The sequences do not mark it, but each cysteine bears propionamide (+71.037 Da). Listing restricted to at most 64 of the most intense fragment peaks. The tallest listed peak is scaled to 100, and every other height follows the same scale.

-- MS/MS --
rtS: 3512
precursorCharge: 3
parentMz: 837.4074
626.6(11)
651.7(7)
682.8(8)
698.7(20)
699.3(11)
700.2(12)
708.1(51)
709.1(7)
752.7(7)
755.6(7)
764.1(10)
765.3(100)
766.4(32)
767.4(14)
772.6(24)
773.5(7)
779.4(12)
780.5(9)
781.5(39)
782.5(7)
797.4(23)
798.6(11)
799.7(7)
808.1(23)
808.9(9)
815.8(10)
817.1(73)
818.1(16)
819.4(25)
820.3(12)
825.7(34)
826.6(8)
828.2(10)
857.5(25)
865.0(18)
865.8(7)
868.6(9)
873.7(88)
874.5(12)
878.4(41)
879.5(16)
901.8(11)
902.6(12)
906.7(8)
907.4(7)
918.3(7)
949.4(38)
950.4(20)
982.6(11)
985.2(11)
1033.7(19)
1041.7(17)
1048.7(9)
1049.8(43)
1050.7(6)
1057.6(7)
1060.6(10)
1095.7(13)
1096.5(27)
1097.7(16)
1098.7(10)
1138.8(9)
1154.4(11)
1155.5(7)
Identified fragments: 765.3 y8, 873.7 b15 2+, 817.1 b14 2+, 708.1 b12 2+, 878.4 y9, 781.5 b13 2+, 949.4 y10, 766.4 y8 M+1, 1096.5 y11, 857.5 y16 2+, 797.4 b7, 950.4 y10 M+1, 1041.7 y19 2+, 879.5 y9 M+1, 1097.7 y11 M+1, 1095.7 b20 2+, 779.4 b7-H2O, 985.2 y18 2+, 626.6 b11 2+, 798.6 b7 M+1, 907.4 y17 2+
Hits:
#1 EGEILRVPQDNYFALGDNSASSK (prob. 0.99)
Molecular formula: C108H168N30O39; Share of listed intensity explained: 56%; Bond coverage: 10 of 22; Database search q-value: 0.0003; Neutral mass: 2509.200 Da; Residues the ladder does not order: E1-I4, P8-N11, G16-A20, S21-K23

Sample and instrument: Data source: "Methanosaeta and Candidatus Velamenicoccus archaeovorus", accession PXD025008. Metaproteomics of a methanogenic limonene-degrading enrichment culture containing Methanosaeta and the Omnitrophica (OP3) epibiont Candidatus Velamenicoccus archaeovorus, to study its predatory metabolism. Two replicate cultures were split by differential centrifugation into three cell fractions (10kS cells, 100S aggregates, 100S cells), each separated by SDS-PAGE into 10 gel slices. Conditions of this sample: run type: fraction series; organism: Methanosaeta and Candidatus Velamenicoccus archaeovorus (enrichment culture); material: cells; medium: methanogenic medium with limonene as carbon source; fraction: gel slice 10. Protein digestion was performed with trypsin. The mass spectrometer used was LTQ Orbitrap Velos, with CID as the fragmentation method. The fragment scans are low resolution (about ±0.5 m/z).